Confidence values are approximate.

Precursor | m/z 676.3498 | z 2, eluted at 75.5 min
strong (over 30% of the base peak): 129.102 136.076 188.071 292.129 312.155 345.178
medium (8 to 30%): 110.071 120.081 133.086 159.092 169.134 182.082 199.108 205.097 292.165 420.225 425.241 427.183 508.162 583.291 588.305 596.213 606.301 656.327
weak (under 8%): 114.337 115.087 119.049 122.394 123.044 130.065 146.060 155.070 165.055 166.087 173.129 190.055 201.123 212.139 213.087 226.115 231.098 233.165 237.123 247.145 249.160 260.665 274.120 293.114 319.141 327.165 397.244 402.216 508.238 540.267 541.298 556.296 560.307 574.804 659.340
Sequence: KTDPVDIYKSW
Certainty: 99%
Also possible: none found
Modifications: none
Chemical formula: C63H94N14O19
Theoretical neutral mass: 1350.6820 Da
Precursor mass error: +2.3 ppm
Matched intensity: 41%
Bonds covered: 7 of 10
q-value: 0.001
From protein: Ras GTPase-activating-like protein IQGAP1 (IQGAP1, P46940)
Neutral mass: 1350.685 Da
Residues whose order the peaks leave open: K1-D3, P4-V5
Interpreted peaks:
136.076: immonium Y
159.092: immonium W
205.097: y1
212.139: b2-H2O
274.120: y2-H2O
292.129: y2
312.155: internal-DPV
327.165: b3-H2O
345.178: b3
402.216: y3-H2O
420.225: y3
425.241: internal-PVDI
427.183: internal-DPVD
541.298: b5
583.291: y4
588.305: internal-PVDIY
656.327: b6

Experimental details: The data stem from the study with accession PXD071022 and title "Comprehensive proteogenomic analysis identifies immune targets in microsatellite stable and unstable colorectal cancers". Source species: Homo sapiens. Sample conditions: material: primary tumor tissue (colon); clinical group: colorectal adenocarcinoma; extract: HLA class I peptides (W6/32 immunoprecipitation). Data were acquired on peptides that had not been treated with a protease. Measurements were performed with Orbitrap Ascend as the instrument.